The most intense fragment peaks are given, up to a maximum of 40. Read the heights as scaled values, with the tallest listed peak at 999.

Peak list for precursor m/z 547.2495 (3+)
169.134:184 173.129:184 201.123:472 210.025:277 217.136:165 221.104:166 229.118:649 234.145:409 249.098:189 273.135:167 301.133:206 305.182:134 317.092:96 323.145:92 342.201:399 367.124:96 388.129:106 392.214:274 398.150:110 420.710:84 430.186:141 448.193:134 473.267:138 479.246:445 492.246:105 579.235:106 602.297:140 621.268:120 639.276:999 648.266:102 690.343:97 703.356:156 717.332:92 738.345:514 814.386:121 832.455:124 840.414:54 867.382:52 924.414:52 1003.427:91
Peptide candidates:
  VELMENGEVC[+57.0215]SSASK	99%
Modifications: carbamidomethylation on C10; Calculated monoisotopic mass: 1638.7229 Da; Share of listed intensity explained: 55%; Bonds covered: 10 of 14; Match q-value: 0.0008; Neutral mass: 1638.727 Da; Order not fixed by the main ion series: V1-E2, M4-N6, S14-K15
Assignments: 639.276 -> y6 | 229.118 -> b2 | 738.345 -> y7 | 201.123 -> a2 | 479.246 -> y5 | 234.145 -> y2 | 342.201 -> b3 | 392.214 -> y4 | 305.182 -> y3 | 621.268 -> y6-H2O | 867.382 -> y8 | 924.414 -> y9

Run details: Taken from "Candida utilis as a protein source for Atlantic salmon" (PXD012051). The sample was taken from Salmo salar. The sample: material: blood plasma. Digested with trypsin. Spectra from Q Exactive.